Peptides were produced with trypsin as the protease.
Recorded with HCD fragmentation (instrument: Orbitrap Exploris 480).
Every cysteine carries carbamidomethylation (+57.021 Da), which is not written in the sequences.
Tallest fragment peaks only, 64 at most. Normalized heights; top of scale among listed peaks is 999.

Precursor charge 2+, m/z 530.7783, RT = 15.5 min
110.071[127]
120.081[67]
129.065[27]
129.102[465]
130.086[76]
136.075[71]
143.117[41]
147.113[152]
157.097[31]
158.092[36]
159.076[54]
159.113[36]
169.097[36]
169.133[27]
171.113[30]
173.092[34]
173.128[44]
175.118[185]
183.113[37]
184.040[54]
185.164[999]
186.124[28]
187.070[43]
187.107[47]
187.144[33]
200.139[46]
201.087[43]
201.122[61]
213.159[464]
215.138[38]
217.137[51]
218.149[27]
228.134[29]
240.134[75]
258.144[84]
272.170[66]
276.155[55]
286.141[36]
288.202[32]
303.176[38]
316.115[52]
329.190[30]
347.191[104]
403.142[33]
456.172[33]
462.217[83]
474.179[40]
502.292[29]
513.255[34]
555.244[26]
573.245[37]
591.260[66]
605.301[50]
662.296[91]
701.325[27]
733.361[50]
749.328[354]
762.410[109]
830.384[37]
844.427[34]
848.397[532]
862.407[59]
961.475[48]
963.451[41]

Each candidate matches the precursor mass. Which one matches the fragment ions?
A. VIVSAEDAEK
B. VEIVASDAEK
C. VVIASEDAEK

A, peptide VIVSAEDAEK.

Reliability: 0.99
Peak assignments: 129.102 (y1-H2O); 130.086 (y1-NH3); 147.113 (y1); 159.076 (SA internal); 159.113 (VS-CO internal); 169.097 (VS-H2O internal); 173.092 (AE-CO internal); 185.164 (a2); 187.070 (DA internal); 187.107 (VS internal); 201.087 (AE internal); 213.159 (b2); 258.144 (y2-H2O); 276.155 (y2); 316.115 (AED internal); 347.191 (y3); 403.142 (SAED internal); 462.217 (y4); 573.245 (y5-H2O); 591.260 (y5); 662.296 (y6); 749.328 (y7); 830.384 (y8-H2O); 848.397 (y8); 961.475 (y9)